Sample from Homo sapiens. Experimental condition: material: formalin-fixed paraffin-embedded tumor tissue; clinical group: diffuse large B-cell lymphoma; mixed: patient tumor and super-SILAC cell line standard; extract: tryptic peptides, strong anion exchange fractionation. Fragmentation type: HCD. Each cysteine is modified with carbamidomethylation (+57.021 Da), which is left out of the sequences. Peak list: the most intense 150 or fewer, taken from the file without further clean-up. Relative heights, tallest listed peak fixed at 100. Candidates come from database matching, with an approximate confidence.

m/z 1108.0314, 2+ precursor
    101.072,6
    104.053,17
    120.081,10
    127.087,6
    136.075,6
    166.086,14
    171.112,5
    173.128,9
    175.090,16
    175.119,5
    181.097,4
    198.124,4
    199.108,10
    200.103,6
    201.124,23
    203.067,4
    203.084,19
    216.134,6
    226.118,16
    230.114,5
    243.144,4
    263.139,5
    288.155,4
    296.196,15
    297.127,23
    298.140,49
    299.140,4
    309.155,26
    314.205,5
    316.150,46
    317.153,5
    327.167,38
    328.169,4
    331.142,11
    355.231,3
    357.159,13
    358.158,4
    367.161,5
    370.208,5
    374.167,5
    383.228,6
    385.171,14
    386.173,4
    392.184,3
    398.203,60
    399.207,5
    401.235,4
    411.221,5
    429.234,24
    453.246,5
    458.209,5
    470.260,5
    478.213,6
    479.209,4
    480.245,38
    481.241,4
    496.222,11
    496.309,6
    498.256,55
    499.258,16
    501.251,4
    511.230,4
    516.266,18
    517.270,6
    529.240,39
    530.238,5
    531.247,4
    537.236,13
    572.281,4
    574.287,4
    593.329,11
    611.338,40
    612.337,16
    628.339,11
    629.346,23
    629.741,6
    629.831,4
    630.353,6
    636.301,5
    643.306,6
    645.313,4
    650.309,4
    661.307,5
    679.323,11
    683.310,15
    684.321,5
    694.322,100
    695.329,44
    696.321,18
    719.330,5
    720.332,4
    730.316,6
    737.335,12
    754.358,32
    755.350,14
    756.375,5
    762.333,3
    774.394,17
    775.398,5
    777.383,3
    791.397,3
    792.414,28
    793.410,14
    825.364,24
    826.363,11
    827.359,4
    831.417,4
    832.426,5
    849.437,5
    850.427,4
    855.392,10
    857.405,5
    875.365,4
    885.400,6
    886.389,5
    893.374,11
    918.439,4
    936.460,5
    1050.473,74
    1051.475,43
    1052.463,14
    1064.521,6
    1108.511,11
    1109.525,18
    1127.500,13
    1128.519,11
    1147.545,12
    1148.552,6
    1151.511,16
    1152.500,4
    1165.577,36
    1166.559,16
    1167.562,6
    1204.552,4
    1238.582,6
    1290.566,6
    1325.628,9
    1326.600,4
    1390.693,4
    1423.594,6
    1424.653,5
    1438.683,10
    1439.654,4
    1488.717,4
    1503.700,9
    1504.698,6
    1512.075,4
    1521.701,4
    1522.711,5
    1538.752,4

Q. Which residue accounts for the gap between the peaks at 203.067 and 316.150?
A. A difference of 113.083 is observed; it matches leucine or isoleucine (L/I), residue mass 113.084.

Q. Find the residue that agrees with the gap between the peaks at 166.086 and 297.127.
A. Gap: 131.041 | Match: methionine (M) | Residue mass: 131.040

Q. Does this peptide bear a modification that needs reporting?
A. No, none to report.

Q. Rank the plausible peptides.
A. DSILSLYGSQTPQMPTQAMF (99%)

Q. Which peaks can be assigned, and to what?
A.
101.072 immonium Q
104.053 immonium M
120.081 immonium F
136.075 immonium Y
166.086 y1
171.112 internal TP-CO
173.128 internal SI-CO
175.090 internal AM-CO
181.097 internal TP-H2O
198.124 internal PQ-CO
199.108 internal TP
200.103 internal QA
201.124 internal SI
203.067 b2
203.084 internal AM
226.118 internal PQ
230.114 internal QT
288.155 a3
296.196 internal SIL-H2O
297.127 y2
298.140 b3-H2O
299.140 b3-H2O iso1
309.155 internal QTP-H2O
314.205 internal SIL
316.150 b3
317.153 b3 iso1
327.167 internal QTP
328.169 internal QTP iso1
331.142 internal QAM
357.159 internal PQM
374.167 internal GSQT
398.203 internal PTQA
399.207 internal PTQA iso1
411.221 b4-H2O
429.234 b4
458.209 internal TPQM
478.213 y4-H2O
496.222 y4
498.256 b5-H2O
499.258 b5-H2O iso1
516.266 b5
517.270 b5 iso1
529.240 internal PTQAM
611.338 b6-H2O
612.337 b6-H2O iso1
629.346 b6
630.353 b6 iso1
694.322 y6
695.329 y6 iso1
792.414 b7
793.410 b7 iso1
825.364 y7
826.363 y7 iso1
831.417 b8-H2O
849.437 b8
936.460 b9
1050.473 y9
1051.475 y9 iso1
1064.521 b10
1151.511 y10
1165.577 b11
1390.693 b13
1503.700 b14-H2O
1504.698 b14-H2O iso1